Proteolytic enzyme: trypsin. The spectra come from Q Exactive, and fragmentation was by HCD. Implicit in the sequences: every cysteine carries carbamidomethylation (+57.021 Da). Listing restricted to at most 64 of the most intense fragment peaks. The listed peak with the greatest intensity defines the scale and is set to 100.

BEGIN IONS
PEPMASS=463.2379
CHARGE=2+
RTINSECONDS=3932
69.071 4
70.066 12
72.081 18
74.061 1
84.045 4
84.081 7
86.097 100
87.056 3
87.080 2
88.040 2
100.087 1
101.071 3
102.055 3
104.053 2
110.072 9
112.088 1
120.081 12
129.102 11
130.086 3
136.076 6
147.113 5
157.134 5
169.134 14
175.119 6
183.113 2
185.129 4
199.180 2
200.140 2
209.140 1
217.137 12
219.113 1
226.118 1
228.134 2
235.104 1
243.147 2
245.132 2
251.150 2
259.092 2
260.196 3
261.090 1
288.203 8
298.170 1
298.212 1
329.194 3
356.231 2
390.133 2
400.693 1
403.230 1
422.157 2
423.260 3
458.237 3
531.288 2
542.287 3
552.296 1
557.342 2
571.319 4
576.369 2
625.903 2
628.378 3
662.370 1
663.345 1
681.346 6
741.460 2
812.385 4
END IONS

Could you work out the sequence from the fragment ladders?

Precursor: m/z 463.2379; charge: 2+; neutral mass: 924.461 Da.

y series | from C-terminus | start H2O + H+ (19.018):
y1 147.113: +128.095 = K
y2 260.196: +113.083 = L/I
y3 423.260: +163.064 = Y
y5 681.346: +258.086 = a mass that would fit E + E
y6 812.385: +131.039 = M
Beyond the last y ion, up to the whole peptide (MH+): 113.08 = L/I

Putting the steps together: LM(258.086 Da)YLK. This is not a full sequence. Leu and Ile weigh the same, so both are written L.

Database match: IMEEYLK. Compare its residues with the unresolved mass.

EE weighs 258.085, for the gap of 258.086.
The whole peptide comes to 924.463 Da, against 924.461 measured.

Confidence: 99%
Peak assignments: 84.045 (imm. E-H2O); 84.081 (imm. K-NH3); 86.097 (imm. L/I); 102.055 (imm. E); 104.053 (imm. M); 129.102 (y1-H2O); 130.086 (y1-NH3); 136.076 (imm. Y); 147.113 (y1); 217.137 (a2); 245.132 (b2); 259.092 (EE internal); 260.196 (y2); 261.090 (ME internal); 390.133 (MEE internal); 422.157 (EEY internal); 423.260 (y3); 681.346 (y5); 812.385 (y6)